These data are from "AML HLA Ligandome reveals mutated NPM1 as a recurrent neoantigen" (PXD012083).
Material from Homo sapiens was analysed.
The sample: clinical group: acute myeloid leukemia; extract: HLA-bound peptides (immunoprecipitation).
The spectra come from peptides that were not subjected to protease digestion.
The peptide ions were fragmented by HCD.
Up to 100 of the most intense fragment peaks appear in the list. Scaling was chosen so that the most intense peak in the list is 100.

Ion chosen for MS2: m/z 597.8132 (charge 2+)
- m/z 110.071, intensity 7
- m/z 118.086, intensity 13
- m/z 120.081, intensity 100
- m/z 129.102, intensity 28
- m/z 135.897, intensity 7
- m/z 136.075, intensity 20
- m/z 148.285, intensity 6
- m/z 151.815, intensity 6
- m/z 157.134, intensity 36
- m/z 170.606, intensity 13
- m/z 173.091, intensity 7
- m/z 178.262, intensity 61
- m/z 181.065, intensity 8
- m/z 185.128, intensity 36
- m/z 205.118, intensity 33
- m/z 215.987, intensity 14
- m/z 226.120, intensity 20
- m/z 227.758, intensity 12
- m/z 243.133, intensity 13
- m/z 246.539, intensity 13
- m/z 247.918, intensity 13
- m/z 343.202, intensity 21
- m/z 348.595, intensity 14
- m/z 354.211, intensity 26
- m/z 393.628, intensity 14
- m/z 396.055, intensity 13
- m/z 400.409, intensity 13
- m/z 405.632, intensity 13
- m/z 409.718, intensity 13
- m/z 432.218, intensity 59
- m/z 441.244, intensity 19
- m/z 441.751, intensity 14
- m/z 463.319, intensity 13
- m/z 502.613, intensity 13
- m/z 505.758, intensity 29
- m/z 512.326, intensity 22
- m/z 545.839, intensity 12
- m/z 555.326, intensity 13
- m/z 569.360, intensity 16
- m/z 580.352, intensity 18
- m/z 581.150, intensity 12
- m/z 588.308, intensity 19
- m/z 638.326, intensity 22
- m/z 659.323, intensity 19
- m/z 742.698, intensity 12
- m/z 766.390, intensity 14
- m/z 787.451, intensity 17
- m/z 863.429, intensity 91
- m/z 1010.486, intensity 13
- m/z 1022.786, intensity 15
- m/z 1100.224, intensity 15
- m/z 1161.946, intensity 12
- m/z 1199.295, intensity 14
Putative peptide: ALFPQKSSMSV, probability 0.99
Elemental formula: C53H87N13O16S; Precursor mass error: +0.3 ppm; Explained intensity: 48%; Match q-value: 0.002; Species: Homo sapiens; Precursor neutral mass: 1193.612 Da; Stretches of unproven order: A1-L2, S7-M9
Marked peaks: y1 118.086, imm(F) 120.081, a2 157.134, b2 185.128, y2 205.118, int. PQ 226.120, b6 2+ 343.202, int. PQK 354.211, y8 2+ 432.218, int. PQKS 441.244, y9 2+ 505.758, y6 638.326, y7 766.390, y8 863.429, y9 1010.486